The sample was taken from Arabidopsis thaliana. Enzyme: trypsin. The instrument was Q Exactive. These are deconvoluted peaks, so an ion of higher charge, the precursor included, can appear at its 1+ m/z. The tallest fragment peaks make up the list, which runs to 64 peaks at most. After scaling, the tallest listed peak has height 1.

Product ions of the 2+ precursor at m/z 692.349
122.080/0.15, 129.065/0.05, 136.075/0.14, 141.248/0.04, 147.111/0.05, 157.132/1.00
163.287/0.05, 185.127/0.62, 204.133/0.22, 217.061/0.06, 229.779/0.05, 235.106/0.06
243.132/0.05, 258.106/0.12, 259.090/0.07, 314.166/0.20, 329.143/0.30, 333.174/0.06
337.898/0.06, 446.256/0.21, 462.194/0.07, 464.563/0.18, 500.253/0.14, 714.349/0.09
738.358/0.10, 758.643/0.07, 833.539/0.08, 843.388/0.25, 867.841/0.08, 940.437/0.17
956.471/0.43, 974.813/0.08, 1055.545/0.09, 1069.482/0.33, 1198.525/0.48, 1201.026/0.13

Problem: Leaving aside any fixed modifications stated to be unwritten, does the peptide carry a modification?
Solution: No modification to report.

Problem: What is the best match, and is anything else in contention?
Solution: GAEAVIEVDNPNR
Confidence in the match: secure

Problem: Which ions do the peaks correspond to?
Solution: [(500.253, "y_4"), (714.349, "y_6"), (843.388, "y_7"), (956.471, "y_8"), (1055.545, "y_9"), (129.065, "b_2"), (258.106, "b_3"), (329.143, "b_4")]

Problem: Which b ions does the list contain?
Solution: b2, b3 and b4.